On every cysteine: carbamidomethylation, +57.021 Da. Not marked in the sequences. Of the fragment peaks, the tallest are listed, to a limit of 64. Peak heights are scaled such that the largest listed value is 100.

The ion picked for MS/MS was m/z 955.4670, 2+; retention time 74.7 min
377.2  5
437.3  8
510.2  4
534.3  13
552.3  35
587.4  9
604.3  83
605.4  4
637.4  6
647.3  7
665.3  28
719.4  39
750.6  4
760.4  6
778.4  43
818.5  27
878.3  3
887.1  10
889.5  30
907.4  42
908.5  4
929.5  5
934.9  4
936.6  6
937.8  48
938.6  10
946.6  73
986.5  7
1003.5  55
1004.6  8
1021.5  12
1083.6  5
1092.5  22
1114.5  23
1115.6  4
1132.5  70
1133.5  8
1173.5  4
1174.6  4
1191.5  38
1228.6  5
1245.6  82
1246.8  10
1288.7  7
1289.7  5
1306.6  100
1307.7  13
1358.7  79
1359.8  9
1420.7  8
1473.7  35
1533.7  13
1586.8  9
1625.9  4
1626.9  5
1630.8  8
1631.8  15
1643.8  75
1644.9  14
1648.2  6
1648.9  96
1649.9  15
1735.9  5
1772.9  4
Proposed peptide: HEGLDIIENAVDNLDSR
Chance of being right: 0.99
Explained intensity: 93%
Order not fixed by the main ion series: none
Explained peaks:
y3	377.2
b4	437.3
b5-H2O	534.3
b5	552.3
b11-H2O^2+ or y5-NH3	587.4
y5	604.3
y5 13C	605.4
a6	637.4
b6-H2O	647.3
b6	665.3
y6	719.4
b7-H2O	760.4
b7	778.4
y7	818.5
y16^2+	887.1
y8	889.5
b8	907.4
b8 13C	908.5
precursor-H2O^2+	946.6
y9-NH3	986.5
y9	1003.5
y9 13C	1004.6
b9	1021.5
b10	1092.5
y10-H2O	1114.5
y10-H2O 13C	1115.6
y10	1132.5
y10 13C	1133.5
b11-H2O	1173.5
b11	1191.5
y11-NH3	1228.6
y11	1245.6
y11 13C	1246.8
b12-H2O	1288.7
b12	1306.6
b12 13C	1307.7
y12	1358.7
y12 13C	1359.8
b13	1420.7
y13	1473.7
b14	1533.7
y14	1586.8
y15-H2O	1625.9
y15-NH3	1626.9
b15-H2O	1630.8
b15-NH3	1631.8
y15	1643.8
y15 13C	1644.9
b15	1648.9
b15 13C	1649.9
b16	1735.9
y16	1772.9

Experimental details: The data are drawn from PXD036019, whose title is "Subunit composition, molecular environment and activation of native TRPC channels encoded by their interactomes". Organisms in this study: Mus musculus and Rattus norvegicus. Sample details: material: brain plasma membrane-enriched fraction; extract: solubilised in ComplexioLyte CL-91. For digestion, trypsin was used. Fragment m/z values are accurate only to about 0.5.